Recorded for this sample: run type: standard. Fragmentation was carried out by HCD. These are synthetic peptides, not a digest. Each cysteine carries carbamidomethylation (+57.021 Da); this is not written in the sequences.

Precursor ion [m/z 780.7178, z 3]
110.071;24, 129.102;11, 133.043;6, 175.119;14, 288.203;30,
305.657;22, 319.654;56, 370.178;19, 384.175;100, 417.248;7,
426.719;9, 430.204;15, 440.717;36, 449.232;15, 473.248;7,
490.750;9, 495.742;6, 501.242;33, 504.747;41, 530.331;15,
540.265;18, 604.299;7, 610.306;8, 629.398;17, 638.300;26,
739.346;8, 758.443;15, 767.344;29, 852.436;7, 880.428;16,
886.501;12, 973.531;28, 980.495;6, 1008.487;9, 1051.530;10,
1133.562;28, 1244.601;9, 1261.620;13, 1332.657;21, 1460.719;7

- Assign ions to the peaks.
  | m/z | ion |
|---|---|
| 175.119 | y1 |
| 288.203 | y2 |
| 417.248 | y3 |
| 530.331 | y4 |
| 629.398 | y5 |
| 758.443 | y6 |
| 886.501 | y7 |
| 973.531 | y8 |
| 1133.562 | y9 |
| 1261.620 | y10 |
| 1332.657 | y11 |
| 1460.719 | y12 |
| 430.204 | b4 |
| 501.242 | b5 |
| 638.300 | b6 |
| 319.654 | b6^2+ |
| 767.344 | b7 |
| 384.175 | b7^2+ |
| 880.428 | b8 |
| 440.717 | b8^2+ |
| 1008.487 | b9 |
| 504.747 | b9^2+ |
| 540.265 | b10^2+ |
| 604.299 | b11^2+ |
| 1244.601 | y10-17 |
| 495.742 | b9-18^2+ |
| 473.248 | a5 |
| 610.306 | a6 |
| 739.346 | a7 |
| 852.436 | a8 |
| 980.495 | a9 |
| 110.071 | immonium H |
| 133.043 | immonium C(cam) |

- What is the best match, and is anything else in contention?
  RSGEAHELQAQCSQEVLELR, probability 0.99

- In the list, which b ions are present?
  b4, b5, b6, b7, b8, b9, b10 and b11.

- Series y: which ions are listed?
  y1, y2, y3, y4, y5, y6, y7, y8, y9, y10, y11 and y12.